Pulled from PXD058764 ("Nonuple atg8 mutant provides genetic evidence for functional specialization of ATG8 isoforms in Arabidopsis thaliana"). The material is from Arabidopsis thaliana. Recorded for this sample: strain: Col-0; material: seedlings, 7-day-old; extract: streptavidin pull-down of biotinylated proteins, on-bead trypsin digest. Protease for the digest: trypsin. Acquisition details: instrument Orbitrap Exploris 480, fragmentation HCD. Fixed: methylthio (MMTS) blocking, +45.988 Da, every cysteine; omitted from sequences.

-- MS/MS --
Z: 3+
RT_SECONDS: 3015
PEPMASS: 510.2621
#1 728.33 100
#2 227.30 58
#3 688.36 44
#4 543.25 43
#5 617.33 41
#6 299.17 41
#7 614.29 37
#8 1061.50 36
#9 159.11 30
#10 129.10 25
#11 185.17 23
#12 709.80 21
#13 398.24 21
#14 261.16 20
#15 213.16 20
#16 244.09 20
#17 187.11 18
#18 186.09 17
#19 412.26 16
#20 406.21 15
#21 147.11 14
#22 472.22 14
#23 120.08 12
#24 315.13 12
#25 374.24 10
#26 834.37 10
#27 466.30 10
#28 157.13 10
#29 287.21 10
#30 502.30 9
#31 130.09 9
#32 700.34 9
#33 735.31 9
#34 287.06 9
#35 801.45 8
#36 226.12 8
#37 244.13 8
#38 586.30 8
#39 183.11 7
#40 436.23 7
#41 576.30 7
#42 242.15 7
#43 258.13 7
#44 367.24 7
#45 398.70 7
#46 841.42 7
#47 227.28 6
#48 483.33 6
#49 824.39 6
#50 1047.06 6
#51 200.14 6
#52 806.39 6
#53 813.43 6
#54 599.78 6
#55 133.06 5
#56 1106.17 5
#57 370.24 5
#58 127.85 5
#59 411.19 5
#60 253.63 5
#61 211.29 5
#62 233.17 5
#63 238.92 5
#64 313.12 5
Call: ARDEAANLADQLNK (prob. 0.99)
Chemical formula: C62H105N21O24
Theoretical neutral mass: 1527.7641 Da
Mass error: +0.2 ppm
Backbone bonds with an ion: 10 of 13
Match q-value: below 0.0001
Annotated peaks: y1-H2O (129.10); y1-NH3 (130.09); y1 (147.11); y2-NH3 (244.13); y2 (261.16); int ANL (299.17); int ADQ (315.13); y3 (374.24); b4 (472.22); y4 (502.30); b5 (543.25); a6 (586.30); b6 (614.29); y5 (617.33); y6 (688.36); a7 (700.34); b7 (728.33); y7 (801.45); a8 (813.43); b8-NH3 (824.39); b8 (841.42)